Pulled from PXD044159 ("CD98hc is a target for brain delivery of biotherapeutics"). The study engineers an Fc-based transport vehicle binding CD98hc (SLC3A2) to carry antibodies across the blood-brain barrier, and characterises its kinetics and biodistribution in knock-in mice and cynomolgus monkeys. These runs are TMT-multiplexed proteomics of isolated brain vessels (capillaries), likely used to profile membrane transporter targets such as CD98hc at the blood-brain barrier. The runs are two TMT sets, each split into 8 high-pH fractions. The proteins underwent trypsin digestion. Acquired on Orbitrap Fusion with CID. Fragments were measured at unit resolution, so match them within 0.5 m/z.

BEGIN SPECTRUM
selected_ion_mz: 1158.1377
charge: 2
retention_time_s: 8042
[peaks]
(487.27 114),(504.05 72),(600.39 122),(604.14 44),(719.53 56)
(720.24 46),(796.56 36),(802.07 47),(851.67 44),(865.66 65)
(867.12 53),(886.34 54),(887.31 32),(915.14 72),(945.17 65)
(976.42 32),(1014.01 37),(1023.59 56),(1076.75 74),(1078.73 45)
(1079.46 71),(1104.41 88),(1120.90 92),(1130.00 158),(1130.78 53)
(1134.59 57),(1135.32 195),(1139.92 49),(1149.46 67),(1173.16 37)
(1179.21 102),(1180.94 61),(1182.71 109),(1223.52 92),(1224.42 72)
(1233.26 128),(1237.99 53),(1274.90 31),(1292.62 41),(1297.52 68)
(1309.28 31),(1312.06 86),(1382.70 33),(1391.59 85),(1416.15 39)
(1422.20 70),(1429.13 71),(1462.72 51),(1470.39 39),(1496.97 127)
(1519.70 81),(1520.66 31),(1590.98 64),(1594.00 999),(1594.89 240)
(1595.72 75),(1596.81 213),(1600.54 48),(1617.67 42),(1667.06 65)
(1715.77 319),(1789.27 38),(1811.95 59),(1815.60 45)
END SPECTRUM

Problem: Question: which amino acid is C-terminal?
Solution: Lysine, K.

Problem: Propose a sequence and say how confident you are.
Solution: [+229.1629]-SLGLPVGAVINC[+57.0215]ADNTGAK[+229.1629]
Probability: 0.99
Other contenders: none close

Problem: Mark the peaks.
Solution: {"b3": 487.27, "b4": 600.39, "b6": 796.56, "y16++": 915.14, "b9": 1023.59, "y10": 1292.62, "a12": 1382.70, "y11": 1391.59, "y12": 1462.72, "y13": 1519.70, "y13 isotope": 1520.66, "b14": 1596.81, "y15": 1715.77}